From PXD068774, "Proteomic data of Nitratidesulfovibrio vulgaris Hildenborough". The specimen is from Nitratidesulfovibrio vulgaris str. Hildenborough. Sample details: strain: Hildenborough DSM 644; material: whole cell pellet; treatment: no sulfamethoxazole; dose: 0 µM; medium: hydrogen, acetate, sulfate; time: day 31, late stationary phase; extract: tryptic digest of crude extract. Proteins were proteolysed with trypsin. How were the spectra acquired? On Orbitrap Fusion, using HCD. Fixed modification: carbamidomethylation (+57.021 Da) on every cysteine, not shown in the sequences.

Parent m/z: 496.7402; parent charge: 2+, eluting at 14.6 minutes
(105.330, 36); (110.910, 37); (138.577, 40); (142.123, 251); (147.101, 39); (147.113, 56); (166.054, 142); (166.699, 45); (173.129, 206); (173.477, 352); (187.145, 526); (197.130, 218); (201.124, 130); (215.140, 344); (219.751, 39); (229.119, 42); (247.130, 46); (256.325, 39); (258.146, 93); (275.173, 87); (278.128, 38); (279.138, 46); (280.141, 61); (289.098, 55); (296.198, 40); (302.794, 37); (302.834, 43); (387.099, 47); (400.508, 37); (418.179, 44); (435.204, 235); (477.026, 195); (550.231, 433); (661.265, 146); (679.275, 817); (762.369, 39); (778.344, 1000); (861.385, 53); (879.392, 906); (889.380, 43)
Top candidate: ITVEDCQK
P(correct): 0.99
Modified residues: only the fixed ones
Molecular formula: C40H69N11O16S
Precursor mass error: +1.4 ppm
Protein match: DNA-directed RNA polymerase subunit omega (rpoZ, Q725M7)
Location: 4-11
Protein's organism: Nitratidesulfovibrio vulgaris
Neutral mass: 991.466 Da
Peak annotations: y1 at 147.113 | y2 at 275.173 | y3 at 435.204 | y4 at 550.231 | y5 at 679.275 | y6 at 778.344 | y7 at 879.392 | b2 at 215.140 | y2-NH3 at 258.146 | y3-NH3 at 418.179 | y5-H2O at 661.265 | y7-H2O at 861.385 | b2-H2O at 197.130 | b3-H2O at 296.198 | a2 at 187.145 | TV-CO internal at 173.129 | TV internal at 201.124 | VE internal at 229.119 | CQ internal at 289.098